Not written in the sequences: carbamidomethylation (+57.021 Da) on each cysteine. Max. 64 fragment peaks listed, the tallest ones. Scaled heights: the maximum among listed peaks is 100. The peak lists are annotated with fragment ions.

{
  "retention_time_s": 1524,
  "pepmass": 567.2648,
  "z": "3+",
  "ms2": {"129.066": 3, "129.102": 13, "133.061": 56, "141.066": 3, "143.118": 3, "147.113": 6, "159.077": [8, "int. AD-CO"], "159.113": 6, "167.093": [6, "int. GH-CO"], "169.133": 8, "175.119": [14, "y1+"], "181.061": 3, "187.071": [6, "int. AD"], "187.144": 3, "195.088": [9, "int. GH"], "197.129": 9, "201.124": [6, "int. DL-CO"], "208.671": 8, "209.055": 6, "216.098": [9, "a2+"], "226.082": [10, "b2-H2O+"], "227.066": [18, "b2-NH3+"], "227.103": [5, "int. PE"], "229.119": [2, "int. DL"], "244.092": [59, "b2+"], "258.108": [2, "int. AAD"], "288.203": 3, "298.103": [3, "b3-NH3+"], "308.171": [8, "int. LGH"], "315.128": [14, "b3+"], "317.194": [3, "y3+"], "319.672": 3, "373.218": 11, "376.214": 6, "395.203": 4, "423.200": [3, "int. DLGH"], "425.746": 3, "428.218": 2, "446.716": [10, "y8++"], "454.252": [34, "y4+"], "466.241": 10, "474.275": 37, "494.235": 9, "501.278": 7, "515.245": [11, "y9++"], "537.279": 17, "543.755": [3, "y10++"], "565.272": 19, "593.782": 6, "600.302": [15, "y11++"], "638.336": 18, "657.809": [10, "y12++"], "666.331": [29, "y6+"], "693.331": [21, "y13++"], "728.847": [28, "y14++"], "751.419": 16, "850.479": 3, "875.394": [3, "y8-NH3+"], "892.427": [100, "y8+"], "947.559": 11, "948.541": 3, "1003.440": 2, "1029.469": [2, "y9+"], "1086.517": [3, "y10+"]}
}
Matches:
* DQAADLGHPEPDHAAR: 99%
Molecular formula: C70H106N24O26; Calculated monoisotopic mass: 1698.7710 Da; Explained intensity: 59%; Bonds covered: 11 of 15; Organism: Amycolatopsis mediterranei; Measured neutral mass: 1698.773 Da; Order taken from the database: D1-Q2, P9-E10, P11-D12

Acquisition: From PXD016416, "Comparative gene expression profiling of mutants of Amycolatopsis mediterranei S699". The sample was obtained from Amycolatopsis mediterranei S699. Experimental condition: material: cells. The peptides come from proteins digested with trypsin. The peptides were measured on Q Exactive.